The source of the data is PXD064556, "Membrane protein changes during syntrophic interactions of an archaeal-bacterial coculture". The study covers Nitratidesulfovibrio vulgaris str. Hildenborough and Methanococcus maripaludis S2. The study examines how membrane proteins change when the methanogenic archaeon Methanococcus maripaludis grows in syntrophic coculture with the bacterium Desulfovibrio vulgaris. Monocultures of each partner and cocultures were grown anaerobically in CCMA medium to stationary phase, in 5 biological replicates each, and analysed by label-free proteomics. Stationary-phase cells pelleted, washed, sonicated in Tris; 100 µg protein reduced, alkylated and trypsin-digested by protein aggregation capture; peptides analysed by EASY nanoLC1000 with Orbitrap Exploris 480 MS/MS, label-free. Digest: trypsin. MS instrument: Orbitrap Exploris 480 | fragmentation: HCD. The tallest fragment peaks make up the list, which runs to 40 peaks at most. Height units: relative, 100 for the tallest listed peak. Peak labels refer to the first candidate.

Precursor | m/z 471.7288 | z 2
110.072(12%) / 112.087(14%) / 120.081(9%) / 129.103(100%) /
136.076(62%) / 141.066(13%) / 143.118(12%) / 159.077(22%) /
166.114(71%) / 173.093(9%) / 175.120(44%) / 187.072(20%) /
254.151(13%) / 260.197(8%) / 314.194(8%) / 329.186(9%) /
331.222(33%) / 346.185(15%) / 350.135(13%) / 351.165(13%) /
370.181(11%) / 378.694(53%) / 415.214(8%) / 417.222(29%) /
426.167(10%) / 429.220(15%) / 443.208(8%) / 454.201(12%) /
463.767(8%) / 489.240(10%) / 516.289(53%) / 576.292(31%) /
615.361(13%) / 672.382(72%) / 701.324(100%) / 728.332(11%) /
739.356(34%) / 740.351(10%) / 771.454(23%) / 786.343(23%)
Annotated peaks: 136.076 [immonium Y], 378.694 [y5^2], 175.120 [y1], 739.356 [y5-NH3], 331.222 [y2], 576.292 [y4-NH3], 159.077 [a2], 187.072 [b2], 429.220 [y3-NH3], 112.087 [immonium R-NH3], 350.135 [b3], 370.181 [y5-NH3^2], 426.167 [int. YFD], 120.081 [immonium F], 314.194 [y2-NH3]
Leading candidate: GEYFDRR - 99%
Modified residues: none
Formula: C41H59N13O13
Calculated monoisotopic mass: 941.4355 Da
Precursor mass error: +8.0 ppm
Bond coverage: 4 of 6
Source protein: Glycogen synthase (glgA, Q729V4)
Taxon: Nitratidesulfovibrio vulgaris
Probable second peptide in the scan: ATVGVVAGGGR, charge 2, m/z 472.27; its peaks: 173.093 [b2], 346.185 [y4], 417.222 [y5], 516.289 [y6], 615.361 [y7], 672.382 [y8], 771.454 [y9]